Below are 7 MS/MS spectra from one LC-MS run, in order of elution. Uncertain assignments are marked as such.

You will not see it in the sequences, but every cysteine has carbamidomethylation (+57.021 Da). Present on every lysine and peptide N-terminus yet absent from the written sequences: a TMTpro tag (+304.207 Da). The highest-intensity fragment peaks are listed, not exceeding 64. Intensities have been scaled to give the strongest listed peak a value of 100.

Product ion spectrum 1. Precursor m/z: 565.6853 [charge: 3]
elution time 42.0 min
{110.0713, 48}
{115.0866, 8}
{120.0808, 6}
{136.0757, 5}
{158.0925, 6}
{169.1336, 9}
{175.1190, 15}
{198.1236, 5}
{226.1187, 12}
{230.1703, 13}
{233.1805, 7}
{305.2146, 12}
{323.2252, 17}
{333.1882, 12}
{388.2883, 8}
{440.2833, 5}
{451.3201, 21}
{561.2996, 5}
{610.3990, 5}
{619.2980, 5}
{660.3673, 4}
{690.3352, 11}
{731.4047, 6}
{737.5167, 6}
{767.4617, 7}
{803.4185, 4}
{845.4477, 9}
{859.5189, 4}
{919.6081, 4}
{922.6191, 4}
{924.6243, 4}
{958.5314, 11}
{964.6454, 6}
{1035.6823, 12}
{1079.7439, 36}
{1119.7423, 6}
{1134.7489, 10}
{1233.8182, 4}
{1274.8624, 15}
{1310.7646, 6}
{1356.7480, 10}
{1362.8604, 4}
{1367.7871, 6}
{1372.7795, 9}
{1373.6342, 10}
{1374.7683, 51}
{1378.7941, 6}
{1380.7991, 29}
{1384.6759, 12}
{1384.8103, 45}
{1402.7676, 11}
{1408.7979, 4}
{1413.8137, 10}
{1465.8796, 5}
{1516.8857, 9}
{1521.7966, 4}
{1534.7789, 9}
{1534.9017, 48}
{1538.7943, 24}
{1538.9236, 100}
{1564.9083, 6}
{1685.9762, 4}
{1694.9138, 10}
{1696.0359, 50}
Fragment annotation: 175.1190 y1 +R, 333.1882 y3 +TG, 561.2996 y5 +VE, 660.3673 y6 +V, 731.4047 y7 +A, 845.4477 y8 +N, 958.5314 y9 +I, 737.5167 b1 +K, 964.6454 b3 +IN, 1035.6823 b4 +A, 1134.7489 b5 +V, 1233.8182 b6 +V, 1362.8604 b7 +E, 158.0925 y1-NH3, 305.2146 cleaved tag
Call: KINAVVETGR [0.90]
Formula: C62[13C]14H133N17[15N]4O21; Monoisotopic mass: 1694.0336 Da; Mass error: +0.3 ppm; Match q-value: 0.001

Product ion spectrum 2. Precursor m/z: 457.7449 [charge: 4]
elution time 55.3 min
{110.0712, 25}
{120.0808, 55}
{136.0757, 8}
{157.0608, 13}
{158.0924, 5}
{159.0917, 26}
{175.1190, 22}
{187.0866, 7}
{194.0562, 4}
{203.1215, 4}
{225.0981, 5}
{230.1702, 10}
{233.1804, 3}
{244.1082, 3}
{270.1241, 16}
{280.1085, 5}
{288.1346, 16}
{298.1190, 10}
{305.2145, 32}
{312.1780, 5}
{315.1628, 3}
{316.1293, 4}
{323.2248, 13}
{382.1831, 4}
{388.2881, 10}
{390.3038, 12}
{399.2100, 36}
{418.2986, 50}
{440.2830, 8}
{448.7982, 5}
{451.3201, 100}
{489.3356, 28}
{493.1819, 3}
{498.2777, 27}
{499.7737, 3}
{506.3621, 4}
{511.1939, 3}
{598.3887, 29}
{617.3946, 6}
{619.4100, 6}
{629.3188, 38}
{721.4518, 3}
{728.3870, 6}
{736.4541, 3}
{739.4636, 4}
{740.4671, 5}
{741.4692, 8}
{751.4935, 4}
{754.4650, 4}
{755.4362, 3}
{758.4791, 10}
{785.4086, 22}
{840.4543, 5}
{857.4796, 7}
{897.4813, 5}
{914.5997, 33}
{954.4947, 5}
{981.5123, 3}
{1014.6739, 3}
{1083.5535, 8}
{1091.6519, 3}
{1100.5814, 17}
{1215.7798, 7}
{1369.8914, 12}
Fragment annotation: 175.1190 y1 +R, 312.1780 y2 +H, 399.2100 y3 +S, 498.2777 y4 +V, 629.3188 y5 +M, 315.1628 y5^2, 728.3870 y6 +V, 785.4086 y7 +G, 418.2986 b1 +L, 489.3356 b2 +A, 617.3946 b3 +Q, 857.4796 b6 +S[Dehydrated]NG, 1100.5814 b8 +WG, 158.0924 y1-NH3, 382.1831 y3-NH3, 840.4543 b6-NH3, 1083.5535 b8-NH3, 390.3038 a1, 225.0981 int. SH, 244.1082 int. GW, 110.0712 Imm-H, 159.0917 Imm-W, 305.2145 cleaved tag
Call: LAQS[Dehydrated]NGWGVMVSHR [0.85]; alternatively other [0.15]
Formula: C74[13C]7H127N23[15N]2O21S; Monoisotopic mass: 1826.9535 Da; Mass error: -1.6 ppm; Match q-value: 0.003

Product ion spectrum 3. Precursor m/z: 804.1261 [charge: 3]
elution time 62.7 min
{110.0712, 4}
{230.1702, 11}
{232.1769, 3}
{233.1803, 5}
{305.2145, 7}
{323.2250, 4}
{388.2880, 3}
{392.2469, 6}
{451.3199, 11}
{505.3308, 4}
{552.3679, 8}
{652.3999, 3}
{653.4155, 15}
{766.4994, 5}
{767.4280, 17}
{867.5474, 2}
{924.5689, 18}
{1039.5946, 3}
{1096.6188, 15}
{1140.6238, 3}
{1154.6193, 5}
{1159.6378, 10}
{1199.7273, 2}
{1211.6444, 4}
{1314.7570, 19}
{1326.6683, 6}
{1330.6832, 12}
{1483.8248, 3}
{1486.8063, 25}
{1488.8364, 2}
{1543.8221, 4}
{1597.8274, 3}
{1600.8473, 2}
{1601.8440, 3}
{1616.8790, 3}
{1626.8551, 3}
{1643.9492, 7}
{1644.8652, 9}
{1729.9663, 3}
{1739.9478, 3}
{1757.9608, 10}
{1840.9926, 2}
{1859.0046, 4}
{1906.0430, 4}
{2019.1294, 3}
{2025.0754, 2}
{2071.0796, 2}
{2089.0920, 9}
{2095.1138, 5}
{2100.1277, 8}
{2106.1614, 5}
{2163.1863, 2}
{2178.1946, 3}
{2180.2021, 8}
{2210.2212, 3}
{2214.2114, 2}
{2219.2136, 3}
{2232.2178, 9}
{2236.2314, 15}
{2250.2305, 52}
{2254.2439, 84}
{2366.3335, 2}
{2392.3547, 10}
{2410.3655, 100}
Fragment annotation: 451.3199 y1 +K, 552.3679 y2 +T, 653.4155 y3 +T, 766.4994 y4 +I, 867.5474 y5 +T, 924.5689 y6 +G, 1039.5946 y7 +D, 1096.6188 y8 +G, 1211.6444 y9 +D, 1643.9492 y10 +K, 1906.0430 y12 +FD, 2019.1294 y13 +L, 392.2469 b1 +S, 505.3308 b2 +L, 652.3999 b3 +F, 767.4280 b4 +D, 1199.7273 b5 +K, 1314.7570 b6 +D, 1486.8063 b8 +GD, 1543.8221 b9 +G, 1644.8652 b10 +T, 1757.9608 b11 +I, 1859.0046 b12 +T, 1626.8551 b10-H2O, 1739.9478 b11-H2O, 1840.9926 b12-H2O, 1616.8790 a10, 1729.9663 a11, 2410.3655 parent, 305.2145 cleaved tag
Call: SLFDKDGDGTITTK [0.99]
Formula: C88[13C]21H179N19[15N]6O34; Monoisotopic mass: 2409.3573 Da; Mass error: -0.3 ppm; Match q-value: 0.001

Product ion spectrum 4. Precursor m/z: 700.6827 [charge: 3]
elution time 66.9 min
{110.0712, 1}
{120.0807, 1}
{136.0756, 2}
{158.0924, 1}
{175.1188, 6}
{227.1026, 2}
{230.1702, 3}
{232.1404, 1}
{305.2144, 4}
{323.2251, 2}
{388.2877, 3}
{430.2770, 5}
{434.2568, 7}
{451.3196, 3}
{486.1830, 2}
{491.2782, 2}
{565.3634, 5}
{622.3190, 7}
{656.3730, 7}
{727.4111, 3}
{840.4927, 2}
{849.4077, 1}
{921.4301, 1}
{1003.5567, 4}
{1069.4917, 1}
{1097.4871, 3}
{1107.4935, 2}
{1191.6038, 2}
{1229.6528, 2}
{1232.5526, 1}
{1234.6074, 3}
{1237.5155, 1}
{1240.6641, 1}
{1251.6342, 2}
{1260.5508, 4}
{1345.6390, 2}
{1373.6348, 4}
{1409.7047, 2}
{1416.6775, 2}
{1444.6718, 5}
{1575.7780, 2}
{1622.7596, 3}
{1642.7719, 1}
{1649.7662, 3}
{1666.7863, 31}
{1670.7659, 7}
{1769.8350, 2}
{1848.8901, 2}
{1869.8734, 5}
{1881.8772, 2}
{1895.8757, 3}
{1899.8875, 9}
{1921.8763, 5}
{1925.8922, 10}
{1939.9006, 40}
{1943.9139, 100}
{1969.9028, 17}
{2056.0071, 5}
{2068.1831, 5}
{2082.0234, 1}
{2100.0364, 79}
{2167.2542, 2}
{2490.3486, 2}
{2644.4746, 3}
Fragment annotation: 175.1188 y1 +R, 232.1404 y2 +G, 430.2770 y4 +VV, 656.3730 y6 +PE, 727.4111 y7 +A, 840.4927 y8 +L, 1003.5567 y9 +Y, 1251.6342 y11 +PE[Cation:Na], 1409.7047 y13 +GT, 1666.7863 y15 +PC, 434.2568 b1 +E, 849.4077 b5, 1097.4871 b7 +PE[Cation:Na], 1260.5508 b8 +Y, 1373.6348 b9 +L, 1444.6718 b10 +A, 1670.7659 b12 +PE, 1769.8350 b13 +V, 158.0924 y1-NH3, 1234.6074 y11-NH3, 1649.7662 y15-NH3, 1069.4917 a7, 1232.5526 a8, 1345.6390 a9, 1416.6775 a10, 1642.7719 a12, 2100.0364 parent, 136.0756 Imm-Y, 305.2144 cleaved tag
Call: EPCGTPEYLAPEVVGR plus a sodium ion in place of a proton (+21.982 Da), site not determined [0.90]

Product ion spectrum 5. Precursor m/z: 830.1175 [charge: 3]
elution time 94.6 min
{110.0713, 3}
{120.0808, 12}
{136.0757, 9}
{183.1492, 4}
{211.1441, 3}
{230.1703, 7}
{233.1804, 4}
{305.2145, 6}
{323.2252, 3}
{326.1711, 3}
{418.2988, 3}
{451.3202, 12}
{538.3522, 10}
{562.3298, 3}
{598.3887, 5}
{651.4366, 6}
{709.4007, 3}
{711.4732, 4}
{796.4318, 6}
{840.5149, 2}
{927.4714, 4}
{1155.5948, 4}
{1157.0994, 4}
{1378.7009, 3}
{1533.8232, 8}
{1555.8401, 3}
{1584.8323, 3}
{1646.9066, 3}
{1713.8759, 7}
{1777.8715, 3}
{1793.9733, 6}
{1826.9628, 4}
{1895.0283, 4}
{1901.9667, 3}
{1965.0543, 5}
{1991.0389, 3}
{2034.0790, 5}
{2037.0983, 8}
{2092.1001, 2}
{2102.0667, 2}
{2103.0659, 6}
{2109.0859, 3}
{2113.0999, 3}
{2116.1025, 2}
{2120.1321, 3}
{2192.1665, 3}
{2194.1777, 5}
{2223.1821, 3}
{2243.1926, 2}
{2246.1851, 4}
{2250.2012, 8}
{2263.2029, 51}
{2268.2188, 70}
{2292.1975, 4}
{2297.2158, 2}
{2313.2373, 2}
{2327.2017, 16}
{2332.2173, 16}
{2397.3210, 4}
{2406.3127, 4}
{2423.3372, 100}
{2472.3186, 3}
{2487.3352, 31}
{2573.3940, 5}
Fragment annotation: 451.3202 y1 +K, 598.3887 y2 +F, 711.4732 y3 +L, 1533.8232 y11, 1646.9066 y12 +I, 1793.9733 y13 +F, 1895.0283 y14 +T, 2037.0983 y16 +AA, 1777.8715 b14, 1713.8759 b14-CH4SO, 1826.9628 b15-CH4SO, 120.0808 Imm-F, 305.2145 cleaved tag
Call: M[Oxidation]AATFIGNSTAIQELFK, carrying a sodium ion in place of a proton (+21.982 Da) at an undetermined site [0.40]; alternatively other [0.60]

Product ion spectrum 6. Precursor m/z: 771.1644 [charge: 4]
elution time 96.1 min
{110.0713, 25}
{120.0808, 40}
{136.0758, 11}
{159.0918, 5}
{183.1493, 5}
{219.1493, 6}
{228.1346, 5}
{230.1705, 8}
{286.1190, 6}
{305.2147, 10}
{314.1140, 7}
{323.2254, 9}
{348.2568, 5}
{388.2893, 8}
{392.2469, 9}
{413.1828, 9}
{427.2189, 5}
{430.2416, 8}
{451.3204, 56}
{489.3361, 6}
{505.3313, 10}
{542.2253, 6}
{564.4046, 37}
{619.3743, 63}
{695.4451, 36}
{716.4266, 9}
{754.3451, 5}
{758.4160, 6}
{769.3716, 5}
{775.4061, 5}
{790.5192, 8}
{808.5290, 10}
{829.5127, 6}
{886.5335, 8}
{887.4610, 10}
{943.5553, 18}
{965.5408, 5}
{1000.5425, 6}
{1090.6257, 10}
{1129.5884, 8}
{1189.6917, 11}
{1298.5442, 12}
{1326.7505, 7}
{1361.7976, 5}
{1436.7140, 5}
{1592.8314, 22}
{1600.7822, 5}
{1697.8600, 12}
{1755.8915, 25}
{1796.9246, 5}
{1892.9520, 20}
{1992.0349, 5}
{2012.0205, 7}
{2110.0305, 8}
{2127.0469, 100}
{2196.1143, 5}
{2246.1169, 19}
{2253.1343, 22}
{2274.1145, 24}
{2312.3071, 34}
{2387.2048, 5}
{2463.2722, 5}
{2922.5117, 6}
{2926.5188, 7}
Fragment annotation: 451.3204 y1 +K, 564.4046 y2 +L, 695.4451 y3 +M, 808.5290 y4 +I, 1592.8314 y11, 1755.8915 y12 +Y, 1892.9520 y13 +H, 1992.0349 y14 +V, 2196.1143 y16 +GF, 2253.1343 y17 +G, 2463.2722 y19 +PL, 392.2469 b1 +S, 505.3313 b2 +I, 619.3743 b3 +N, 716.4266 b4 +P, 829.5127 b5 +L, 886.5335 b6 +G, 943.5553 b7 +G, 1090.6257 b8 +F, 1189.6917 b9 +V, 1326.7505 b10 +H, 1697.8600 b13 +YGE[Cation:Na], 1796.9246 b14 +V, 2012.0205 b16 +TN, 2127.0469 b17 +D, 2274.1145 b18 +F, 2387.2048 b19 +I, 790.5192 y4-H2O, 2110.0305 b17-NH3, 2246.1169 a18, 228.1346 int. IN, 110.0713 Imm-H, 120.0808 Imm-F, 136.0758 Imm-Y, 305.2147 cleaved tag
Call: SINPLGGFVHYGEVTNDFIMLK and a sodium ion in place of a proton (+21.982 Da), position not fixed by the fragments [0.90]

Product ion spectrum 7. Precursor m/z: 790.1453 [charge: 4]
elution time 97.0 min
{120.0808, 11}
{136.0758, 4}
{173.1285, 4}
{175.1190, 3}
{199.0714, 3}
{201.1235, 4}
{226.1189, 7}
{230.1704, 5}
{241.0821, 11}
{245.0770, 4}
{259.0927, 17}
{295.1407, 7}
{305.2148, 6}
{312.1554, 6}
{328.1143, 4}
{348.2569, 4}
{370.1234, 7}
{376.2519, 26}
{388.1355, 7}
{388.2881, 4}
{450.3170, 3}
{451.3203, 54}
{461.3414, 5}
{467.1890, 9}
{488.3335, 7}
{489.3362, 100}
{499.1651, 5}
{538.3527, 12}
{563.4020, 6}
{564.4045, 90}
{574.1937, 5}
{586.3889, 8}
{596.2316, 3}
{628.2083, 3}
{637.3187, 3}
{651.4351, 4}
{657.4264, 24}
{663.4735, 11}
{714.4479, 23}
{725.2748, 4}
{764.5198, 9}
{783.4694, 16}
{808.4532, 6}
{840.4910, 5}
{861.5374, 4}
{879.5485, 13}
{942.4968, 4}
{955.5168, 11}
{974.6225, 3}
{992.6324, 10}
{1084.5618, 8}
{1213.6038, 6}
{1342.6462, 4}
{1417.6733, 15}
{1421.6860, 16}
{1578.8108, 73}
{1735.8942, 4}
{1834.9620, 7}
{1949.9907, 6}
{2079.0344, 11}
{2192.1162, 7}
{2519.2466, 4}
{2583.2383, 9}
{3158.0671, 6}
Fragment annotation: none
Call: no confident match

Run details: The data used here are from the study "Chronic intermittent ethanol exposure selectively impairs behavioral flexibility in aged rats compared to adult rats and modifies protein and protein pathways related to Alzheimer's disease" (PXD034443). This sample is of Rattus norvegicus origin. The sample: material: hippocampus; time: young adult (8 weeks old at start); tmt mix: ethanol gavage and water gavage rats; fraction: 13. Proteolysis was carried out with trypsin. Acquisition was done on Q Exactive HF.